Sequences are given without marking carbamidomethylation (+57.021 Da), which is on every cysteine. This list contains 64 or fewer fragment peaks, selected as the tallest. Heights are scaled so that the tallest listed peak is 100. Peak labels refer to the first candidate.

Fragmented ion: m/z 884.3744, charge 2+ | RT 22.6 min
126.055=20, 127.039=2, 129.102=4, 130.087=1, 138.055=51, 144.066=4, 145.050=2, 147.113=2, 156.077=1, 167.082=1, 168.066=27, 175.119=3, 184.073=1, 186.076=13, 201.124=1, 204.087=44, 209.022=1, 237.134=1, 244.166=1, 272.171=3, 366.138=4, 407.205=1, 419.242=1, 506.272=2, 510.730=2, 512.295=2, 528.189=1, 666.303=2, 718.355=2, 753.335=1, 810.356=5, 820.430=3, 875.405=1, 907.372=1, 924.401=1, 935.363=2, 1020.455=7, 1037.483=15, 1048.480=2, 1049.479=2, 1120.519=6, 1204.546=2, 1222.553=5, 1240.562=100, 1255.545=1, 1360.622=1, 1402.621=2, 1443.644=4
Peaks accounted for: 1240.562 (Y1) | 138.055 (HexNAc fragment) | 204.087 (HexNAc) | 168.066 (HexNAc-2H2O) | 1037.483 (Y0) | 186.076 (HexNAc-H2O) | 810.356 (y7) | 144.066 (HexNAc fragment) | 366.138 (HexHexNAc) | 1443.644 (Y2) | 272.171 (y2) | 175.119 (y1) | 506.272 (y4) | 666.303 (y5) | 907.372 (y8-17) | 528.189 (Hex2HexNAc) | 924.401 (y8) | 753.335 (y6) | 419.242 (y3)
Ranking:
1) IN[+730.2644]GSCSFPR, highly likely, 90%
Modifications: an N-glycan of composition HexNAc2Hex2 on N2; Calculated mass: 1766.7404 Da; Precursor mass error: -3.5 ppm; Matched intensity: 78%; Cleavages seen: 8 of 8; Measured neutral mass: 1766.734 Da; Stretches of unproven order: none

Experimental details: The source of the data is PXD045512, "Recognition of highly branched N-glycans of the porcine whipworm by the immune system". The biological material was derived from Trichuris suis. Protease: trypsin. Mass spectrometer: Q Exactive.